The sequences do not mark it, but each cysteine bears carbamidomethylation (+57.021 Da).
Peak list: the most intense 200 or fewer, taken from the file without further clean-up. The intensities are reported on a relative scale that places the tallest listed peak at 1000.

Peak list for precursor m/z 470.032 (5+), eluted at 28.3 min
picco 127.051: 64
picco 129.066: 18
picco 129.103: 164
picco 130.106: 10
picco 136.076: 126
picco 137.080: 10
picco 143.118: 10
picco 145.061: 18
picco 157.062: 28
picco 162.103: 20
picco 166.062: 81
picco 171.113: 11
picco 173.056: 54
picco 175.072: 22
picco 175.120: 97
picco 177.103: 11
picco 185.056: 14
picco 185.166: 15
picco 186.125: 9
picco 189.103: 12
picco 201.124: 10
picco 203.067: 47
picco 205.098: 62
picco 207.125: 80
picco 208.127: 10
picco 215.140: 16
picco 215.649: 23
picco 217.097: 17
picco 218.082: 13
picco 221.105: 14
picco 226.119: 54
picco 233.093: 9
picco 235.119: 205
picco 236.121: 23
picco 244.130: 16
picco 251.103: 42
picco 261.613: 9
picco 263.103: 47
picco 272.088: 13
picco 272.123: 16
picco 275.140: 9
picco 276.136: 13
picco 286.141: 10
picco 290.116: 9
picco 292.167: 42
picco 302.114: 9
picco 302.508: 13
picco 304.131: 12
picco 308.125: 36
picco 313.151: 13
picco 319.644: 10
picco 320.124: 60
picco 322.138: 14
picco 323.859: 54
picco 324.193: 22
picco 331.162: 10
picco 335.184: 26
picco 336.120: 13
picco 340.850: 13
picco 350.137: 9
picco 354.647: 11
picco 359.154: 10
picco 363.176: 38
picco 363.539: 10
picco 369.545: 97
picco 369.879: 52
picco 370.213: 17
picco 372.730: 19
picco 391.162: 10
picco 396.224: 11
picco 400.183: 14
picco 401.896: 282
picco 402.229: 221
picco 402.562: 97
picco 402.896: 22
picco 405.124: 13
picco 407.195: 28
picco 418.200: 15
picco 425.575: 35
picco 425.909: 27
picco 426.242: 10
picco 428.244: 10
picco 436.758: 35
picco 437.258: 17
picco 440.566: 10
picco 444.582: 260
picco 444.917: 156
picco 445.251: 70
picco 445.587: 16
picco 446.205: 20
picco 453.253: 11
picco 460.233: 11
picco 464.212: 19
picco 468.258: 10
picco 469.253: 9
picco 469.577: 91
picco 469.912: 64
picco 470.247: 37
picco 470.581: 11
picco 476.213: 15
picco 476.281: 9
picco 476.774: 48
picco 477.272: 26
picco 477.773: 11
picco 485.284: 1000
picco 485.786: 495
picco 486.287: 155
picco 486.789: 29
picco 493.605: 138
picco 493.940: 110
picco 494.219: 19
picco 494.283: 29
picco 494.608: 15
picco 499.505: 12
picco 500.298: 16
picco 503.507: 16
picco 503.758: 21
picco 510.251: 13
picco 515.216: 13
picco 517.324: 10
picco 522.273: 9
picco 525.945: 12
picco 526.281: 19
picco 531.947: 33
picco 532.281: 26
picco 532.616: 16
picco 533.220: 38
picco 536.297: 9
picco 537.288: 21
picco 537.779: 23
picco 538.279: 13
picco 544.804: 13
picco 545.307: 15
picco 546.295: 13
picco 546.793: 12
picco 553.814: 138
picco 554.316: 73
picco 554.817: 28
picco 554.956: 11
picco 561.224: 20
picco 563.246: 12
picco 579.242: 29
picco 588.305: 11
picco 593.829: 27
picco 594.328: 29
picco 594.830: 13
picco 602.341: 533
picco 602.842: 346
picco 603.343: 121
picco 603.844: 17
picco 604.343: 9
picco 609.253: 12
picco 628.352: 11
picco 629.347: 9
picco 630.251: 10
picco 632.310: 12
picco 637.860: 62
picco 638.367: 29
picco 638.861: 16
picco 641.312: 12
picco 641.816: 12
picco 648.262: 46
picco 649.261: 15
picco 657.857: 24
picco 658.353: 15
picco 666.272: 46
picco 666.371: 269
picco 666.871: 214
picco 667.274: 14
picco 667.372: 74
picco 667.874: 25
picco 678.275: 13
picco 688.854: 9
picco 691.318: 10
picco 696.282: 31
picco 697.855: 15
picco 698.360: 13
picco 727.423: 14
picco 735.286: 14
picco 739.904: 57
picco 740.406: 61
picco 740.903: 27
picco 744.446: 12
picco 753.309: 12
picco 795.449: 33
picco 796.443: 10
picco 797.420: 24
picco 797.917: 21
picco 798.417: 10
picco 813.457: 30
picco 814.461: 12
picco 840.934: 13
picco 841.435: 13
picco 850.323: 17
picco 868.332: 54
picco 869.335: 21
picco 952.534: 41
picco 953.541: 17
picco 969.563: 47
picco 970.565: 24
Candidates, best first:
1. GDYKDSSDFGAPHPQVQSVRR, probability 0.99
Modified residues: none
Elemental formula: C100H152N32O34
Monoisotopic mass: 2345.1149 Da
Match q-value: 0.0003
Protein: Beta-crystallin B2 (CRYBB2, P43320)
Location: 169-189
Organism: Homo sapiens
Observed mass: 2345.124 Da
Fragment assignments:
y1 +R	175.12
y3++ +VR	215.65
y4 +S	517.32
y6 +VQ	744.45
y6++	372.73
y7++ +Q	436.76
y8 +P	969.56
y8++	485.28
y8+++	323.86
y9++ +H	553.81
y9+++	369.55
y10++ +P	602.34
y10+++	401.90
y11++ +A	637.86
y11+++	425.58
y12++ +G	666.37
y12+++	444.58
y13++ +F	739.90
y13+++	493.61
y14++ +D	797.42
y14+++	531.95
y15++ +S	840.93
b2 +GD	173.06
b3 +Y	336.12
b4 +K	464.21
b5 +D	579.24
b6 +S	666.27
b7 +S	753.31
b8 +D	868.33
y4-NH3	500.30
y5-NH3	628.35
y6-NH3	727.42
y7-NH3++	428.24
y8-NH3	952.53
y8-H2O++	476.28
y8-NH3++	476.77
y9-H2O++	544.80
y10-NH3++	593.83
y11-NH3++	629.35
y12-NH3++	657.86
b4-H2O	446.21
b6-H2O	648.26
b8-H2O	850.32
a2	145.06
a3	308.13
int. GA	129.07
int. SS-H2O	157.06
int. SS	175.07
int. FG-CO	177.10
int. DS-H2O	185.06
int. DS	203.07
int. FG	205.10
int. PH-CO	207.13
int. PQ	226.12
int. PH	235.12
int. KD	244.13
int. DF	263.10
int. FGA	276.14
int. YK	292.17
int. KDS-H2O	313.15
int. DFG	320.12
int. KDS	331.16
int. SDF	350.14
int. HPQ	363.18
int. DFGA	391.16
int. DSSD	405.12
int. DYK	407.20
int. PHPQ	460.23
imm(Y)	136.08
imm(Y) M+1	137.08
int. PH-CO M+1	208.13
int. PH M+1	236.12
y8+++ M+1	324.19
y9+++ M+1	369.88
y9+++ M+2	370.21
y10+++ M+1	402.23
y10+++ M+2	402.56
y10+++ M+3	402.90
y11+++ M+1	425.91
y11+++ M+2	426.24
y7++ M+1	437.26
y12+++ M+1	444.92
y12+++ M+2	445.25
y12+++ M+3	445.59
y8-NH3++ M+1	477.27
y8-NH3++ M+2	477.77
y8++ M+1	485.79
y8++ M+2	486.29
y8++ M+3	486.79
y13+++ M+1	493.94
y14+++ M+1	532.28
y14+++ M+2	532.62
y9-H2O++ M+1	545.31
y9++ M+1	554.32
y9++ M+2	554.82
y10-NH3++ M+1	594.33
y10-NH3++ M+2	594.83
y10++ M+1	602.84
y10++ M+2	603.34
y10++ M+3	603.84
y11++ M+1	638.37
b6-H2O M+1	649.26
y12-NH3++ M+1	658.35
y12++ M+1	666.87
b6 M+1	667.27
y12++ M+2	667.37
y12++ M+3	667.87
y13++ M+1	740.41
y13++ M+2	740.90
y14++ M+1	797.92
y14++ M+2	798.42
y15++ M+1	841.44
b8 M+1	869.34
y8-NH3 M+1	953.54
y8 M+1	970.57

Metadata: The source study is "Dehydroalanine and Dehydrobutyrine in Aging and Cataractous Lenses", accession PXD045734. The specimen is from Homo sapiens. Sample conditions: material: lens fiber cells; extract: urea-insoluble fraction; lens region: inner nucleus. Digestion of the proteins employed trypsin. How were the spectra acquired? On Q Exactive, using HCD.